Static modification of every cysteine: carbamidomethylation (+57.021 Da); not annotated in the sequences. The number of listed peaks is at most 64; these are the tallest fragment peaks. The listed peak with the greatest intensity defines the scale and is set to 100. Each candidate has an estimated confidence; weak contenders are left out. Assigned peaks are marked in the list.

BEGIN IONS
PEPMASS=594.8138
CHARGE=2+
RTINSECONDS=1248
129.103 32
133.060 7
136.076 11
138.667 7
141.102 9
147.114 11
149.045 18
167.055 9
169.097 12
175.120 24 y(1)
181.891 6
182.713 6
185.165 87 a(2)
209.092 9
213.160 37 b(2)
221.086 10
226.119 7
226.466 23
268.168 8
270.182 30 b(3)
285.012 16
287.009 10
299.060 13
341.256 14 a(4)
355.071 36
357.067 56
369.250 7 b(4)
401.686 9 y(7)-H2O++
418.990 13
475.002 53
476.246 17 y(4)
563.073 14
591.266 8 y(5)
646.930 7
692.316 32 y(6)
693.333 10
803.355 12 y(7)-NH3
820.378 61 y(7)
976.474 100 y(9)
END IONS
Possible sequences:
1. VIGVQTDVSDR (confidence 0.99)
Elemental formula: C49H85N15O19
Theoretical neutral mass: 1187.6146 Da
Error: -1.3 ppm
Matched intensity: 51%
Bond coverage: 7 of 10
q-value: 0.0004
Observed mass: 1187.613 Da
Residues the ladder does not order: V1-I2, V8-D10

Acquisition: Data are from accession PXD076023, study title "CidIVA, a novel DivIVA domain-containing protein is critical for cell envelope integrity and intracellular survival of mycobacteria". The protease used was trypsin. Acquired on orbitrap with HCD.